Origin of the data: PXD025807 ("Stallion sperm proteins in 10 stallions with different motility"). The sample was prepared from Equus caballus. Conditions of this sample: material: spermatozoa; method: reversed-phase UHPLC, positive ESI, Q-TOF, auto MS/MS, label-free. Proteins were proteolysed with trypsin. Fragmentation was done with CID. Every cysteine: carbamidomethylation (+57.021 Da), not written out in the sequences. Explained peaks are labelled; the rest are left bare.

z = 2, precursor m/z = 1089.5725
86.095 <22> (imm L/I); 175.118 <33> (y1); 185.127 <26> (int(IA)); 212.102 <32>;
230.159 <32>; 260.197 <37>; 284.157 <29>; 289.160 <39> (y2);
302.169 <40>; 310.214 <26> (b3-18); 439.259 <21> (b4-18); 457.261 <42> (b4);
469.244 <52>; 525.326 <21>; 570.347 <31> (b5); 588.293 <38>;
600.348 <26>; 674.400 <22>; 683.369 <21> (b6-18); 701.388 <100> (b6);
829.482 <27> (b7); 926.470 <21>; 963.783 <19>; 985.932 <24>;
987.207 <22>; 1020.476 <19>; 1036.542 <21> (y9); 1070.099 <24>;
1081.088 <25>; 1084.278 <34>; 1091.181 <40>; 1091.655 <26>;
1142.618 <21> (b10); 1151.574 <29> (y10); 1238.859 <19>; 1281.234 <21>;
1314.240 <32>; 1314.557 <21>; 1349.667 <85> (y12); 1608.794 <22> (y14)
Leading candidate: LLTELMKPTDAYELSIANR
Est. probability: 0.90
Modifications: none | Formula: C96H160N24O31S | Error: -4.5 ppm | Explained intensity: 45% | Backbone bonds with an ion: 8 of 18 | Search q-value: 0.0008 | Source protein: Serpin domain-containing protein (LOC100051301, A0A5F5PZN6) | Measured neutral mass: 2177.130 Da | Order not shown by the fragments: L1-E4, P8-T9, A11-A17